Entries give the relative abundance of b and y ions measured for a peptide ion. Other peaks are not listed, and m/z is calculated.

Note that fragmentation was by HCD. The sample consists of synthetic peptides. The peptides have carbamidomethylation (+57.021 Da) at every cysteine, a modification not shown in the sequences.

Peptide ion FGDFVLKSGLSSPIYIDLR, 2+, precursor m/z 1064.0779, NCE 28
288.203 7 y2
320.124 1 b3
467.193 1 b4
566.261 3 b5
679.345 3 b6
724.909 1 y13++
781.451 2 y14++
807.440 1 b7
889.514 2 y7
894.472 3 b8
904.519 3 y16++
976.546 2 y8
1063.578 8 y9
1064.578 100 b10
1176.662 1 y10
1233.684 4 y11
1320.716 8 y12
1448.811 3 y13
1561.895 2 y14

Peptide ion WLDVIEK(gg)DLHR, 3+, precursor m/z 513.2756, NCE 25
175.119 8 y1
213.135 2 y3++
300.171 7 b2
312.178 5 y2
391.717 3 y5++
415.198 2 b3
425.262 4 y3
456.238 4 y6++
512.780 27 y7++
514.266 2 b4
540.289 5 y4
562.315 12 y8++
619.828 100 y9++
627.350 2 b5
676.370 47 y10++
782.427 4 y5
911.469 6 y6
1024.553 3 y7

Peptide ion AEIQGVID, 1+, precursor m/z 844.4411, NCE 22
201.087 3 b2
247.129 2 y2
314.171 7 b3
403.219 3 y4
442.230 14 b4
499.251 13 b5
531.277 16 y5
598.320 100 b6
644.361 8 y6
711.404 50 b7